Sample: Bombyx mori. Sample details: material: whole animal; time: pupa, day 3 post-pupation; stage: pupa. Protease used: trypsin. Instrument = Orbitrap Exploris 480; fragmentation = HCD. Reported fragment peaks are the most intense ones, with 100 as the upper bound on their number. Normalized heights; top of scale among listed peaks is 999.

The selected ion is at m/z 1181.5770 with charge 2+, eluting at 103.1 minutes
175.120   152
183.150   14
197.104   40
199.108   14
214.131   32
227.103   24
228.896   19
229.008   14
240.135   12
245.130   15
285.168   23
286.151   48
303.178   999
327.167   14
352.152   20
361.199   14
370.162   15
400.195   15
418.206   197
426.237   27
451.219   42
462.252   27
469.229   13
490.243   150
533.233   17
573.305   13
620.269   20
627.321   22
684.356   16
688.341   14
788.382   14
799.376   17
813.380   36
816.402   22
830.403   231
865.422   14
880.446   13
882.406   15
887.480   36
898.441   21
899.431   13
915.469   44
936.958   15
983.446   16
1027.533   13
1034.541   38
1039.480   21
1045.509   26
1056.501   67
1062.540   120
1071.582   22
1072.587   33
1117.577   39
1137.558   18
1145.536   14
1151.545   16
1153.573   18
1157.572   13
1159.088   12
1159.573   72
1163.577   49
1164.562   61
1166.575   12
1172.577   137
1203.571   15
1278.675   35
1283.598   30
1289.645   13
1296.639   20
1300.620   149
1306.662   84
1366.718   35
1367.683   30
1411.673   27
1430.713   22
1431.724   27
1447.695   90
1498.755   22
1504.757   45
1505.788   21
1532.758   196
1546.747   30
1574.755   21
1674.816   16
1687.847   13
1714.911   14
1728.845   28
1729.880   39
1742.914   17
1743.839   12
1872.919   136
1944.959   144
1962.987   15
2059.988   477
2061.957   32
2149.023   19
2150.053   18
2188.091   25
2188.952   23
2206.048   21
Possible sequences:
1) GRFEPTQVFPFPEPLSDDQR, probability 99%
Mods: none | Formula: C107H156N28O33 | Error: +0.2 ppm | Matched intensity: 78% | Protein: Very long-chain specific acyl-CoA dehydrogenase, mitochondrial (A0A8R2LU12) | Neutral mass: 2361.139 Da | Residues whose order the peaks leave open: G1-R2, P5-T6, P12-E13, P14-L15
Matched peaks: y2 303.18 | b18 2059.99 | y7 830.40 | y3 418.21 | b13 1532.76 | y1 175.12 | b4 490.24 | y11 1300.62 | b17 1944.96 | prec-H2O 2+ 1172.58 | y16 1872.92 | b9 1062.54 | y12 1447.70 | b11 1306.66 | y9 1056.50 | y2-NH3 286.15 | a13 1504.76 | b8 915.47 | b2-NH3 197.10 | a9 1034.54 | a8 887.48 | y7-NH3 813.38 | a11 1278.68 | b2 214.13 | y13 1546.75 | y11-NH3 1283.60 | internal PTQV 426.24 | b9-NH3 1045.51 | internal EP 227.10 | y2-H2O 285.17 | b7 816.40 | y9-NH3 1039.48 | b8-NH3 898.44 | y5 620.27 | y18 2149.02 | y4 533.23 | b7-NH3 799.38 | y14 1674.82 | y10 1203.57 | y3-H2O 400.20 | y16 2+ 936.96 | internal FP 245.13 | b6 688.34 | internal PT 199.11 | b3 361.20 | internal PTQ 327.17 | internal PTQVF 573.31 | b11-NH3 1289.65